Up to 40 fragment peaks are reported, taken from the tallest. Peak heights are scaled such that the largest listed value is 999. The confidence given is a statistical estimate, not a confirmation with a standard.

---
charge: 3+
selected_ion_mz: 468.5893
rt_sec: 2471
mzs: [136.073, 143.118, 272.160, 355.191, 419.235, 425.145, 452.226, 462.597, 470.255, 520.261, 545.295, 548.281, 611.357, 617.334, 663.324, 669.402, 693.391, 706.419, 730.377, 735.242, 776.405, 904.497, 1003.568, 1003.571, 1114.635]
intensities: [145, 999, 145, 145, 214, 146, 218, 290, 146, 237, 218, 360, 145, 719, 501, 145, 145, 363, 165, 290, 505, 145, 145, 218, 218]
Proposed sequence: GLTEVKIDEFPR [very high]
Explained intensity: 60%
Assignments:
419.235 → y3
548.281 → y4
663.324 → y5
776.405 → y6
904.497 → y7
1003.568 → y8
617.334 → y10++
272.160 → b3
611.357 → b6-NH3
143.118 → a2
462.597 → p-H2O+++

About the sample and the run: Organism of origin: Mus musculus. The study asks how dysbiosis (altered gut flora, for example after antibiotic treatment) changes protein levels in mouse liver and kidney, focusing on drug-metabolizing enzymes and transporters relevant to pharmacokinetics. The sample: material: liver. The protease here was trypsin. Data acquired on TripleTOF 5600.